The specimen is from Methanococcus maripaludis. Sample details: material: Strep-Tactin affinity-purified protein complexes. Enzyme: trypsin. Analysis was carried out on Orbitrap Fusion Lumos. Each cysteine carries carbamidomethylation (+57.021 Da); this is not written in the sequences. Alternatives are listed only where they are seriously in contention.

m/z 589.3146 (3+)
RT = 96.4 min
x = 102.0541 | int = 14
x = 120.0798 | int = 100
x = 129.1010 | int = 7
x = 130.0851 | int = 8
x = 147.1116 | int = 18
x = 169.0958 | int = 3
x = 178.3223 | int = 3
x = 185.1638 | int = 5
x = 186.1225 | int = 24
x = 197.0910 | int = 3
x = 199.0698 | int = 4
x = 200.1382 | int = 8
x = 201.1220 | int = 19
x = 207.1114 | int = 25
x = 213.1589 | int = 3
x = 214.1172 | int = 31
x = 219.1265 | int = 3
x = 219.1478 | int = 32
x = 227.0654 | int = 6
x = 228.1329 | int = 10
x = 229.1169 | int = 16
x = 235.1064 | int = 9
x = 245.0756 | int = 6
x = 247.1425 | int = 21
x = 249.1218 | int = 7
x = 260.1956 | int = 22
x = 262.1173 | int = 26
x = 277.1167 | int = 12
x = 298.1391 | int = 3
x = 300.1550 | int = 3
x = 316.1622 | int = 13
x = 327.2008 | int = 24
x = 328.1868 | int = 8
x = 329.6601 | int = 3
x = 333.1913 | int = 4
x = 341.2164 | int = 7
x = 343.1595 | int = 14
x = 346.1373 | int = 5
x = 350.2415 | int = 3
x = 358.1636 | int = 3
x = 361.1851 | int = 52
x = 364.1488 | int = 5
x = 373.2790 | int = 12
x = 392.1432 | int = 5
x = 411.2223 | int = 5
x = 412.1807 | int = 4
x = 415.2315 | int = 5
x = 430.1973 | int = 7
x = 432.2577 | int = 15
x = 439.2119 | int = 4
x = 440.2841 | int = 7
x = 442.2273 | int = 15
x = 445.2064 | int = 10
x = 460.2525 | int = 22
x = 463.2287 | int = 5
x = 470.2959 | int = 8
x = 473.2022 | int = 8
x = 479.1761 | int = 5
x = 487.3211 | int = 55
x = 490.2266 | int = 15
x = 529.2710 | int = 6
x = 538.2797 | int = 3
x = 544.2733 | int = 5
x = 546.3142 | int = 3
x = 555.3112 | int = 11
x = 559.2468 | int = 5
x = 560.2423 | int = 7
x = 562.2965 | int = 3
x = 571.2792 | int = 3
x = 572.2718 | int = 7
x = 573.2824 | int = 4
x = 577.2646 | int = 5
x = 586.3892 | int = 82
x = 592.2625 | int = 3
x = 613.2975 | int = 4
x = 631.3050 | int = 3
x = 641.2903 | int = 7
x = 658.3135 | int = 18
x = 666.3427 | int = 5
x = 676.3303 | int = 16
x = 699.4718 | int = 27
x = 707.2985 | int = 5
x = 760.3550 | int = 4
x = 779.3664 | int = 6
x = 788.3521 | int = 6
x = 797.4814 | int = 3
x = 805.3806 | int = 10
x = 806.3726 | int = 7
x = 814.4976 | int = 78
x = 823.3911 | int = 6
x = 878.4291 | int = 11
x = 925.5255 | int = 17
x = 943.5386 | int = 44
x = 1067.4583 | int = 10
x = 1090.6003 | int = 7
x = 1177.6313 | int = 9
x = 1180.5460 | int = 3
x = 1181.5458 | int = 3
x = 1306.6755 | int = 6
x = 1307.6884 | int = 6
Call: VFNVESFEDLVNLLK [99%]
Modifications: none
Chemical formula: C82H128N18O25
Calculated monoisotopic mass: 1764.9298 Da
Mass error: -4.4 ppm
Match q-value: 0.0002
Stretches of unproven order: V1-F2
What each peak is: 147.11 y1, 260.20 y2, 373.28 y3, 487.32 y4, 586.39 y5, 699.47 y6, 350.24 y6²⁺, 814.50 y7, 943.54 y8, 1090.60 y9, 1177.63 y10, 1306.68 y11, 247.14 b2, 361.19 b3, 460.25 b4, 676.33 b6, 823.39 b7, 1067.46 b9, 1180.55 b10, 129.10 y1-H2O, 130.09 y1-NH3, 470.30 y4-NH3, 925.53 y8-H2O, 571.28 b5-H2O, 572.27 b5-NH3, 658.31 b6-H2O, 805.38 b7-H2O, 806.37 b7-NH3, 219.15 a2, 333.19 a3, 432.26 a4, 185.16 internal-LV-CO, 186.12 internal-NV-CO, 200.14 internal-NL-CO, 201.12 internal-VE-CO, 207.11 internal-SF-CO, 213.16 internal-LV, 214.12 internal-NV, 227.07 internal-ED-H2O, 228.13 internal-NL, 229.12 internal-VE, 235.11 internal-SF, 245.08 internal-ED, 249.12 internal-FE-CO, 262.12 internal-FN, 277.12 internal-FE, 327.20 internal-LVN, 328.19 internal-DLV, 341.22 internal-NLL, 343.16 internal-NVE, 346.14 internal-ESF-H2O, 364.15 internal-ESF, 392.14 internal-FED, 440.28 internal-LVNL, 442.23 internal-DLVN, 479.18 internal-SFED, 490.23 internal-FNVE, 102.05 Imm-E, 120.08 Imm-F, 1181.55 b10 iso1, 1307.69 y11 iso1